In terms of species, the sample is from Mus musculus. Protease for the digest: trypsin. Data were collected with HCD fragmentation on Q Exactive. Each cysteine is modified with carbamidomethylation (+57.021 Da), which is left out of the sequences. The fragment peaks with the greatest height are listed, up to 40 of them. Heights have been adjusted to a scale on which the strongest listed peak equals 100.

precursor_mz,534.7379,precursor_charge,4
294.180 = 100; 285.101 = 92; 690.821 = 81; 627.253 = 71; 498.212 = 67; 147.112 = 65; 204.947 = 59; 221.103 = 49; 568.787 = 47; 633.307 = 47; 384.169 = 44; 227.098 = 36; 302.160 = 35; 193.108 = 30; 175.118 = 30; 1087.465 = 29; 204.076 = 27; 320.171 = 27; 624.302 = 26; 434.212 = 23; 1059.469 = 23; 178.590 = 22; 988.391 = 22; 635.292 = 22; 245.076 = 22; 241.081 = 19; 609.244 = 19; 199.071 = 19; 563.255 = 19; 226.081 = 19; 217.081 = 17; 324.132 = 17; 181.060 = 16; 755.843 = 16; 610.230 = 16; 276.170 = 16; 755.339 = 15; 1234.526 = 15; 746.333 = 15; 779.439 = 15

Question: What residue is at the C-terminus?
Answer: K, that is, lysine.

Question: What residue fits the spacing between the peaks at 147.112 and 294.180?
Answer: Here the gap is 147.068, a match for phenylalanine (F) with its residue mass of 147.068.

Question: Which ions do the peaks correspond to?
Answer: 147.112 -> y1; 217.081 -> int ED-CO; 221.103 -> b2-CH4SO; 245.076 -> int ED; 276.170 -> y2-H2O; 285.101 -> b2; 294.180 -> y2; 320.171 -> b3-CH4SO; 384.169 -> b3; 434.212 -> b4-CH4SO; 498.212 -> b4; 563.255 -> b5-CH4SO; 568.787 -> y9 2+; 609.244 -> b5-H2O; 610.230 -> b5-NH3; 624.302 -> y10-H2O 2+; 627.253 -> b5; 633.307 -> y10 2+; 690.821 -> y11 2+; 746.333 -> y12-H2O 2+; 755.339 -> y12 2+; 755.843 -> y12 2+ M+1; 779.439 -> y6

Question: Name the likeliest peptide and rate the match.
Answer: HM[+15.9949]VNEEDENQDRETVFK, 99%

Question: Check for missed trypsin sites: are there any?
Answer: 1, located after R12.